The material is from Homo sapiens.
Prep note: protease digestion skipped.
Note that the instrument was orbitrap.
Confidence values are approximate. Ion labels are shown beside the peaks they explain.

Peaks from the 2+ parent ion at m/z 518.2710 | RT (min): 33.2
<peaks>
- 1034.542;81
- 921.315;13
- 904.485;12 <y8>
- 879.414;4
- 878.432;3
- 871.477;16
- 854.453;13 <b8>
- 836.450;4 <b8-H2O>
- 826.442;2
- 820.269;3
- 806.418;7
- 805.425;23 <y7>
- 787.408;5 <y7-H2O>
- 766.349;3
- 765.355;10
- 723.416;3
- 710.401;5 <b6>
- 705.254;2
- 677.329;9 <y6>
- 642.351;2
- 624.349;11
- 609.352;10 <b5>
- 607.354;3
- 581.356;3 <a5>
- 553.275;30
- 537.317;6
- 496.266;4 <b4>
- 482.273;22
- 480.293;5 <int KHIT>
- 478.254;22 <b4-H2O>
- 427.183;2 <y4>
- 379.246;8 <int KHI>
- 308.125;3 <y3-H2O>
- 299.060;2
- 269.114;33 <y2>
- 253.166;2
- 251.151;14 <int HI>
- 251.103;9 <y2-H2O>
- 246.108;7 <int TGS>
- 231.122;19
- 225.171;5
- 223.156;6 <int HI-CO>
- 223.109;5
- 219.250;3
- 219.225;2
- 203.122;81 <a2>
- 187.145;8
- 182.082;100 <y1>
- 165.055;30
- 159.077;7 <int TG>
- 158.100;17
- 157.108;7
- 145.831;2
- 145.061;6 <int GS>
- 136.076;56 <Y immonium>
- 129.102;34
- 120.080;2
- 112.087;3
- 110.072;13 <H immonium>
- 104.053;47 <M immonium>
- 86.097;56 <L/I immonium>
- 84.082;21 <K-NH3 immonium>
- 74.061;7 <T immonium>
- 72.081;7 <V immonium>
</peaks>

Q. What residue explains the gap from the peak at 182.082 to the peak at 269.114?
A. A difference of 87.032 is observed; it matches serine (S), residue mass 87.032.

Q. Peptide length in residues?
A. The peptide is 9 residues long.

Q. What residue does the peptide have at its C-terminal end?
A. Tyrosine, i.e. Y.

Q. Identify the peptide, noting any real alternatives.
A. MVKHITGSY
P(correct): 99%
Alternative assignments: none

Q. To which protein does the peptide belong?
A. Lysine--tRNA ligase (KARS1, Q15046), residues 361 to 369.